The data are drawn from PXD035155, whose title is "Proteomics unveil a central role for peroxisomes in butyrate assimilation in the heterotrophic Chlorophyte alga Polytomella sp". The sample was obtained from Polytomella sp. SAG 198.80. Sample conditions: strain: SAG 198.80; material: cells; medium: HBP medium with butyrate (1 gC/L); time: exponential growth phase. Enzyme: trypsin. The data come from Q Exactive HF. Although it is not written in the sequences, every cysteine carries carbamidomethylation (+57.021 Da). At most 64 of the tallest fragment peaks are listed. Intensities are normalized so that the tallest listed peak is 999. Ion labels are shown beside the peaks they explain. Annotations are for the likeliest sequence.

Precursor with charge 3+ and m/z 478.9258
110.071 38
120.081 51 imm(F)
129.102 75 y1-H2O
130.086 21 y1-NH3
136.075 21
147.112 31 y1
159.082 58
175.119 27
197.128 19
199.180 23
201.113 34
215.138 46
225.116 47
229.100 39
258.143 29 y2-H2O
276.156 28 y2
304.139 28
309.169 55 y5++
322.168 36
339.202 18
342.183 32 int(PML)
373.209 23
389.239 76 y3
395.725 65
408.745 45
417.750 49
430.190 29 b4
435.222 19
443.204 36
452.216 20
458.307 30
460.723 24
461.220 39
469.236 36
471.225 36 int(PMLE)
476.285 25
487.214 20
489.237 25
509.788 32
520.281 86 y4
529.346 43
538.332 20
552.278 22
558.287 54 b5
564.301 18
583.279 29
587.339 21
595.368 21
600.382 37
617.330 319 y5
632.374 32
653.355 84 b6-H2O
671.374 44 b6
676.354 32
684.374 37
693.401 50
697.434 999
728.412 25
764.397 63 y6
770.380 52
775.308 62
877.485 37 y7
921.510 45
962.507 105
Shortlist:
1) DAKDKLFPMLEK (near certain, 99%)
Modifications: none
Molecular formula: C65H107N15O19S
Calculated mass: 1433.7588 Da
Explained intensity: 31%
Backbone bonds with an ion: 8 of 11
From protein: Elongation factor Tu, chloroplastic (PPAR00522_LOCUS3207, A0A6U0UDS7)